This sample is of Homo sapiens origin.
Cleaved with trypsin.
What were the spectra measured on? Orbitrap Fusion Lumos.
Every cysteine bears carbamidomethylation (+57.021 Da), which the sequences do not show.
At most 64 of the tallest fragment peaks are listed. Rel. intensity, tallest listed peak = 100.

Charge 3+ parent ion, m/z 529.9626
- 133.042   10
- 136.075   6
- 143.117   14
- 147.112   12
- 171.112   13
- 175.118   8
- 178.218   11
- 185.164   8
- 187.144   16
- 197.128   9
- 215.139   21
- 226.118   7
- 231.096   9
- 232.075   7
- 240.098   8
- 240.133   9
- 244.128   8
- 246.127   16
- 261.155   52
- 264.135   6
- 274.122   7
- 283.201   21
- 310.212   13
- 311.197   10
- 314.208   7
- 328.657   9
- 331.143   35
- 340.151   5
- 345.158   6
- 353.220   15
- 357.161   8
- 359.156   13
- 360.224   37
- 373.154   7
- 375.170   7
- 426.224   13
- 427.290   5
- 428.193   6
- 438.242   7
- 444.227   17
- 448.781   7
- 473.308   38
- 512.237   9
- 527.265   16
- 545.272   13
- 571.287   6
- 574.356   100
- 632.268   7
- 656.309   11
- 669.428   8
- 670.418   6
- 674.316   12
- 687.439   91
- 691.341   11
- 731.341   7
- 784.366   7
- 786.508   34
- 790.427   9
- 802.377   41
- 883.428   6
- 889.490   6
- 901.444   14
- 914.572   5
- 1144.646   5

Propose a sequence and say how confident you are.
VACITEQVLTLVNK 0.99

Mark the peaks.
147.112 y1
261.155 y2
360.224 y3
473.308 y4
574.356 y5
687.439 y6
786.508 y7
914.572 y8
1144.646 y10
171.112 b2
331.143 b3
444.227 b4
545.272 b5
674.316 b6
802.377 b7
901.444 b8
244.128 y2-NH3
669.428 y6-H2O
670.418 y6-NH3
448.781 y8-H2O²⁺
527.265 b5-H2O
656.309 b6-H2O
784.366 b7-H2O
883.428 b8-H2O
143.117 a2
187.144 internal IT-CO
197.128 internal IT-H2O
215.139 internal IT
231.096 internal TE
232.075 internal AC
246.127 internal CI-CO
274.122 internal CI
314.208 internal VLT
345.158 internal ACI
357.161 internal CIT-H2O
359.156 internal TEQ
375.170 internal CIT
427.290 internal VLTL
133.042 C(cam) immonium

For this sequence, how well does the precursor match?
-2.6 ppm, based on a calculated m/z of 529.9640.